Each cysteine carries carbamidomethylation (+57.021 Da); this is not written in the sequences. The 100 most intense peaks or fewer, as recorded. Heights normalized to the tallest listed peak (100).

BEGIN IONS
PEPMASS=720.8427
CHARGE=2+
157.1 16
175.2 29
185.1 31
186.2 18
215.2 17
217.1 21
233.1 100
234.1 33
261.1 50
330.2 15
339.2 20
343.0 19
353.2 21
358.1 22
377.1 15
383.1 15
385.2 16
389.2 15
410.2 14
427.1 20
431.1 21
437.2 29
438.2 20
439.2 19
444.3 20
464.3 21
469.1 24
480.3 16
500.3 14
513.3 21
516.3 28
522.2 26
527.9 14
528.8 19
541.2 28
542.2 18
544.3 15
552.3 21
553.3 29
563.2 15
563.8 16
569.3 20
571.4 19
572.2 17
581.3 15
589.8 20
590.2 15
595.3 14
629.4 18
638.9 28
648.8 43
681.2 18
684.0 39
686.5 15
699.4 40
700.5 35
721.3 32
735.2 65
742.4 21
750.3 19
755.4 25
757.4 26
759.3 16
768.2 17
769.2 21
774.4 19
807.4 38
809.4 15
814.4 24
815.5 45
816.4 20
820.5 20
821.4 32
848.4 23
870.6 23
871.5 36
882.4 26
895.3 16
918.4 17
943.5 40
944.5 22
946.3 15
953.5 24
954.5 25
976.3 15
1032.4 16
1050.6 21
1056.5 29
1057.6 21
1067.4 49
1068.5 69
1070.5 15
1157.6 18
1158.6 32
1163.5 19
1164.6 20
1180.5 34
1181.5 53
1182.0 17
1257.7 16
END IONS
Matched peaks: [(175.2, "y1"), (437.2, "y3"), (552.3, "y4"), (681.2, "y5"), (768.2, "y6"), (882.4, "y7"), (953.5, "y8"), (1067.4, "y9"), (1180.5, "y10"), (261.1, "b2"), (157.1, "y1-18"), (750.3, "y6-18"), (541.2, "b5-18"), (742.4, "b7-18"), (233.1, "a2")]
Call: PYLNANSEDVYR
Match confidence: 0.99
Next best: -
Theoretical neutral mass: 1439.6681 Da
Error: +1.9 ppm
Intensity explained: 20%
Cleavages seen: 9 of 11
Protein match: Uncharacterized protein (Tery_0222, Q119W4)
Position in protein: 356-367
Taxon: Trichodesmium erythraeum
Measured neutral mass: 1439.671 Da
Order not fixed by the main ion series: P1-Y2, V10-Y11

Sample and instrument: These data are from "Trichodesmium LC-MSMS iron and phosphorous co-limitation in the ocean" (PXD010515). The sample comes from Trichodesmium erythraeum IMS101. Sample conditions: strain: IMS101. Digestion: trypsin. Recorded on Orbitrap Fusion. Expect fragment mass errors of up to 0.5 m/z.